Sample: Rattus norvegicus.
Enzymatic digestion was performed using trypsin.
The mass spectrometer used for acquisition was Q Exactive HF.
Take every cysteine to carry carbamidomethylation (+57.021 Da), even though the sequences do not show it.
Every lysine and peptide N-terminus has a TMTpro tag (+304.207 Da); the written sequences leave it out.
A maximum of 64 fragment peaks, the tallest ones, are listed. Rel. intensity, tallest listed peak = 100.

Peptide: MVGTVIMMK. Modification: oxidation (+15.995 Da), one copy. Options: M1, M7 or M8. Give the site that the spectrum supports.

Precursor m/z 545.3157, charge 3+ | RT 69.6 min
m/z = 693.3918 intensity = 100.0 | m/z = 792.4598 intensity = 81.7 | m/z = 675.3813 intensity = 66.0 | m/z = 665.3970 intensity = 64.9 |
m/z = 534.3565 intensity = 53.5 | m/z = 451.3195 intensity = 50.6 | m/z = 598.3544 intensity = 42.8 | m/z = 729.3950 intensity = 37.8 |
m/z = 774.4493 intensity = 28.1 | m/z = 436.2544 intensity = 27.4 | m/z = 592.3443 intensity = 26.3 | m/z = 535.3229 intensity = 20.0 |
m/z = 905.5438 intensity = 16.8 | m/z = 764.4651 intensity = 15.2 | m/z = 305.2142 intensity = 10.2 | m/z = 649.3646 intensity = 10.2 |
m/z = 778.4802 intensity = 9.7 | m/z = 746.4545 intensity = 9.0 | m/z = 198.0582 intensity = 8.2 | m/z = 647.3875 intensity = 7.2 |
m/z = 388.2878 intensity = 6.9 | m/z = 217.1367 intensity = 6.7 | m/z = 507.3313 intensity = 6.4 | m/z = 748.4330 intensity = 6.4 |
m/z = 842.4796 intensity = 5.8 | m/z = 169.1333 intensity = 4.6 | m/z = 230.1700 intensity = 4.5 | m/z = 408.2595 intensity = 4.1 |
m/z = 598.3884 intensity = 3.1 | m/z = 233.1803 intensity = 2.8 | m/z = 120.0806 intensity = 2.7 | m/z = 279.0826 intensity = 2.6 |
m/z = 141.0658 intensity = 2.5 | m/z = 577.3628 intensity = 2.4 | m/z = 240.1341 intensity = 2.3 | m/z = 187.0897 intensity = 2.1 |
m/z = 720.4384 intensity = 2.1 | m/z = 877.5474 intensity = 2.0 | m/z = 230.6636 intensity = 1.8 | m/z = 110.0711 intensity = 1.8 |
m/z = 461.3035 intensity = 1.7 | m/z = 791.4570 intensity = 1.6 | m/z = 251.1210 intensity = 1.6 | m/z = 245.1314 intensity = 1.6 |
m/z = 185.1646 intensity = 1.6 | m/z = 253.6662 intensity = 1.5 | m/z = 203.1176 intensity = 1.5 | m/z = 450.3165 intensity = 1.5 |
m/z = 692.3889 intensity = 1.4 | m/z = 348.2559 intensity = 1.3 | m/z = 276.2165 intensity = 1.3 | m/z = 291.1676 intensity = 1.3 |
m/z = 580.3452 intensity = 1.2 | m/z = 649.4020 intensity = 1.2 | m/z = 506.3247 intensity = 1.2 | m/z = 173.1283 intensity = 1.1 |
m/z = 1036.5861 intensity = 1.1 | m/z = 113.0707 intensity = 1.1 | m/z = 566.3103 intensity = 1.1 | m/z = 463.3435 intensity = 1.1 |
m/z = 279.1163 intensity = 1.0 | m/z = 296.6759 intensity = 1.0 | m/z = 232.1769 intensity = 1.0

Checked against y2+ at 598.3544 and b7+ at 1036.5861: M8 fits, no fit for M7. Take y2+ at 598.3544, b4+ at 693.3918 and b5+ at 792.4598: this evidence fits M8 and not M1. The site of modification is M8; the peptide is MVGTVIMM(+15.99)K.

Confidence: confident
Matched peaks:
internal IM-CO 217.1367
internal IM 245.1314
internal MM(+15.99) 279.0826
y2-NH3++ 291.1676
whole tag 305.2142
a1+ 408.2595
b1+ 436.2544
y1+ 451.3195
a2+ 507.3313
y2-CH4SO+ 534.3565
b2+ 535.3229
y2-H2O+ 580.3452
b3+ 592.3443
y2+ 598.3544
a4+ 665.3970
b4-H2O+ 675.3813
b4+ 693.3918
y3+ 729.3950
a5+ 764.4651
b5-H2O+ 774.4493
y4-CH4SO+ 778.4802
b5+ 792.4598
y4+ 842.4796
a6+ 877.5474
b6+ 905.5438
b7+ 1036.5861